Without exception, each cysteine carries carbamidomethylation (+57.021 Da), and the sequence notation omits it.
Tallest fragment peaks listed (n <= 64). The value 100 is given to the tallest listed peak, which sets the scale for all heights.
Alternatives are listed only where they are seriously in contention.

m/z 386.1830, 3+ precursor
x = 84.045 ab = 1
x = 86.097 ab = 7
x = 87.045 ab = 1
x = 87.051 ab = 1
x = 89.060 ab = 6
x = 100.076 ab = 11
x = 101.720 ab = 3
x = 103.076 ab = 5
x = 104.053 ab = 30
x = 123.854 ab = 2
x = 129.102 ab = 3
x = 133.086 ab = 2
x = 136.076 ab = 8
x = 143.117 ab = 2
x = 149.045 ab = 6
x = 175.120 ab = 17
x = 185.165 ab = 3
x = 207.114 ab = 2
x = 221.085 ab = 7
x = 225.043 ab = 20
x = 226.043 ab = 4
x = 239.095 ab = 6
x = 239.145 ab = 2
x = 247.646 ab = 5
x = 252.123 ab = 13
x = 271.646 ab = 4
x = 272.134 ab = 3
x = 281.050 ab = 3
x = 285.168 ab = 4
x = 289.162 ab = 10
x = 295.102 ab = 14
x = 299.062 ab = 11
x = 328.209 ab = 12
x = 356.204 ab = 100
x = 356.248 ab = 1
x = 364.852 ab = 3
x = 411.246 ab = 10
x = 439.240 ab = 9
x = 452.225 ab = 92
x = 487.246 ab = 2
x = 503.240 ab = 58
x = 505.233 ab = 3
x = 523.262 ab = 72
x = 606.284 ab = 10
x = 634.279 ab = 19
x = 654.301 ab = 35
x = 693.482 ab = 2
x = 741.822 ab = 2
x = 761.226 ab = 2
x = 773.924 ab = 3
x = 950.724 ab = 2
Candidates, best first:
#1 RGAAM(+15.99)MAYNR - very strong, 99%
Mods: oxidation on M5; Molecular formula: C46H77N17O14S2; Precursor mass error: -0.5 ppm; Intensity explained: 76%; Cleavages seen: 7 of 9; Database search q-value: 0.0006; Observed mass: 1155.527 Da; Residues whose order the peaks leave open: R1-A3
Identified fragments:
x = 84.045 ab = 1 label = ?
x = 86.097 ab = 7 label = ?
x = 87.045 ab = 1 label = ?
x = 87.051 ab = 1 label = ?
x = 89.060 ab = 6 label = ?
x = 100.076 ab = 11 label = ?
x = 101.720 ab = 3 label = ?
x = 103.076 ab = 5 label = ?
x = 104.053 ab = 30 label = immonium M
x = 123.854 ab = 2 label = ?
x = 129.102 ab = 3 label = ?
x = 133.086 ab = 2 label = ?
x = 136.076 ab = 8 label = immonium Y
x = 143.117 ab = 2 label = ?
x = 149.045 ab = 6 label = ?
x = 175.120 ab = 17 label = y1+
x = 185.165 ab = 3 label = ?
x = 207.114 ab = 2 label = ?
x = 221.085 ab = 7 label = ?
x = 225.043 ab = 20 label = ?
x = 226.043 ab = 4 label = ?
x = 239.095 ab = 6 label = ?
x = 239.145 ab = 2 label = ?
x = 247.646 ab = 5 label = ?
x = 252.123 ab = 13 label = b5++
x = 271.646 ab = 4 label = ?
x = 272.134 ab = 3 label = y2-NH3+
x = 281.050 ab = 3 label = ?
x = 285.168 ab = 4 label = b3+
x = 289.162 ab = 10 label = y2+
x = 295.102 ab = 14 label = ?
x = 299.062 ab = 11 label = ?
x = 328.209 ab = 12 label = a4+
x = 356.204 ab = 100 label = b4+
x = 356.248 ab = 1 label = ?
x = 364.852 ab = 3 label = p-CH4SO+++
x = 411.246 ab = 10 label = ?
x = 439.240 ab = 9 label = b5-CH4SO+
x = 452.225 ab = 92 label = y3+
x = 487.246 ab = 2 label = ?
x = 503.240 ab = 58 label = b5+
x = 505.233 ab = 3 label = ?
x = 523.262 ab = 72 label = y4+
x = 606.284 ab = 10 label = a6+
x = 634.279 ab = 19 label = b6+
x = 654.301 ab = 35 label = y5+
x = 693.482 ab = 2 label = ?
x = 741.822 ab = 2 label = ?
x = 761.226 ab = 2 label = ?
x = 773.924 ab = 3 label = ?
x = 950.724 ab = 2 label = ?

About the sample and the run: Proteins were digested with trypsin.